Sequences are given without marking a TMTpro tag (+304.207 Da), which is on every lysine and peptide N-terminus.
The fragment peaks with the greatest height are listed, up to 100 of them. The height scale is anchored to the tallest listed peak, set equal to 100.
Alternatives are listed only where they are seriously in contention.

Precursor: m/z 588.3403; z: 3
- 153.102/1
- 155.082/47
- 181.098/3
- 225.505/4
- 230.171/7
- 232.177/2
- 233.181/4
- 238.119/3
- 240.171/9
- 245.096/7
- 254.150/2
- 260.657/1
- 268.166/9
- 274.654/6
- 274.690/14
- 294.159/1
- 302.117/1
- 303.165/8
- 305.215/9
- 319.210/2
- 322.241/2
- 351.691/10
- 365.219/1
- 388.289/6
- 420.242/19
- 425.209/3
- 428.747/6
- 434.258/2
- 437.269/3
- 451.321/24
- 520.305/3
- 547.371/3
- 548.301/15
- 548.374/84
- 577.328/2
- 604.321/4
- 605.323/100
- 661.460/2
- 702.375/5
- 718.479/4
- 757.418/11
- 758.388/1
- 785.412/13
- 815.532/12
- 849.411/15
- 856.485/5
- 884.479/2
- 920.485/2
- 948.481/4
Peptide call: DQGPM[+15.9949]VPGLPK, very strong
Modified residues: oxidation on M5
Calculated monoisotopic mass: 1761.9944 Da
Mass error: +2.6 ppm
Explained intensity: 79%
Protein's organism: Rattus norvegicus
Measured neutral mass: 1761.999 Da
Order not shown by the fragments: none
Fragment assignments: 155.08 [internal GP], 245.10 [internal PM[+15.9949]], 254.15 [internal VPG], 268.17 [internal PGL], 274.69 [y2 2+], 302.12 [internal GPM[+15.9949]], 305.22 [cleaved tag], 365.22 [internal PGLP], 420.24 [b1], 451.32 [y1], 520.31 [a2], 548.30 [b2], 548.37 [y2], 577.33 [a3], 605.32 [b3], 661.46 [y3], 702.38 [b4], 718.48 [y4], 785.41 [b5-CH4SO], 815.53 [y5], 849.41 [b5], 884.48 [b6-CH4SO], 920.49 [a6], 948.48 [b6]

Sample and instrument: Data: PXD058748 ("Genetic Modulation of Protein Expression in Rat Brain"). Origin (species): Rattus norvegicus. The peptides result from digestion with trypsin. The measurements used Orbitrap Fusion as the mass spectrometer and HCD for fragmentation.